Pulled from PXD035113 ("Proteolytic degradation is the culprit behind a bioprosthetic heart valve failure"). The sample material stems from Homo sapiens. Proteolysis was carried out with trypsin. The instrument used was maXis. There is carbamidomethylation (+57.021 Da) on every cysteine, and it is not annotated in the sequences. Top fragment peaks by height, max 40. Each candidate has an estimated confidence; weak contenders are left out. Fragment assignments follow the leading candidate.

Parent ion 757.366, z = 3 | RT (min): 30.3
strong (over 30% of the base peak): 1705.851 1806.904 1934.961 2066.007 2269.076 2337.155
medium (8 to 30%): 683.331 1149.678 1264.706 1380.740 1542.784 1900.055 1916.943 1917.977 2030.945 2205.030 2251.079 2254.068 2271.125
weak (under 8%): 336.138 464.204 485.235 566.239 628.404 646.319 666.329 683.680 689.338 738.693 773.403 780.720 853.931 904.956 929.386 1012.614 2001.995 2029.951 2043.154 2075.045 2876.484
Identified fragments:
- 1806.904: y15
- 2066.007: y17
- 1934.961: y16
- 1705.851: y14
- 1542.784: y13
- 1264.706: y11
- 1916.943: y16-18
- 1149.678: y10
- 336.138: b3
- 689.338: y17(3+)
- 1012.614: y9
- 628.404: y6
Suggested sequence: GFMQTYYDDHLRDLGPLTK (secure)
Modified residues: none | Cleavages seen: 9 of 18 | Protein: Apolipoprotein C-IV (APOC4, P55056) | Taxon: Homo sapiens | Precursor neutral mass: 2269.076 Da | Order not shown by the fragments: G1-F2, Y7-D8, L11-D13, L14-K19